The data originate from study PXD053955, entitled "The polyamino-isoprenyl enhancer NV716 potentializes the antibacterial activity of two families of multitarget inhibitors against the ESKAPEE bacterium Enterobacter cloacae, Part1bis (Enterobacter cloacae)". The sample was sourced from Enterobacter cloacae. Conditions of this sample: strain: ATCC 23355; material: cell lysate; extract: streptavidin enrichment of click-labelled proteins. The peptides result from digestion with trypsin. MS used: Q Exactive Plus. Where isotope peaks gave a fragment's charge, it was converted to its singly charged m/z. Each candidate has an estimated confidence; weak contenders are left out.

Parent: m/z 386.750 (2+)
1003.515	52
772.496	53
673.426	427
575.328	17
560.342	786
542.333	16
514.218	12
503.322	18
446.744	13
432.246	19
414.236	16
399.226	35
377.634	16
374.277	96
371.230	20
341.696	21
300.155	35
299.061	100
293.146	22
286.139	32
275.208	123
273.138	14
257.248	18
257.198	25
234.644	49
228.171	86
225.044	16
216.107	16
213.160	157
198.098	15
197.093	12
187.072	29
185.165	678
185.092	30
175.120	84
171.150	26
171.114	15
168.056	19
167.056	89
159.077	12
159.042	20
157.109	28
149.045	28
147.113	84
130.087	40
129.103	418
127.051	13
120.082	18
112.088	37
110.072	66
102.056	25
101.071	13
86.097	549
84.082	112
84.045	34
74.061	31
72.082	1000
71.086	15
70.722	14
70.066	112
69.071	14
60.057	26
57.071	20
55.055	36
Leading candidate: VLGEVKK
Posterior probability: 99%
Modified residues: none
Calculated mass: 771.4854 Da
Explained intensity: 81%
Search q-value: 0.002
Measured neutral mass: 771.485 Da
Order taken from the database: none
What each peak is:
- immonium V, 72.082
- immonium E-H2O, 84.045
- immonium K-NH3, 84.082
- immonium L/I, 86.097
- immonium E, 102.056
- y1-H2O, 129.103
- y1-NH3, 130.087
- y1, 147.113
- int(GE-CO), 159.077
- int(LG), 171.114
- a2, 185.165
- int(GE), 187.072
- b2, 213.160
- int(VK), 228.171
- y2-H2O, 257.198
- y2, 275.208
- int(GEV), 286.139
- int(LGE), 300.155
- a4, 371.230
- y3, 374.277
- b4, 399.226
- int(GEVK), 414.236
- y4, 503.322
- y5-H2O, 542.333
- y5, 560.342
- y6, 673.426
- precursor, 772.496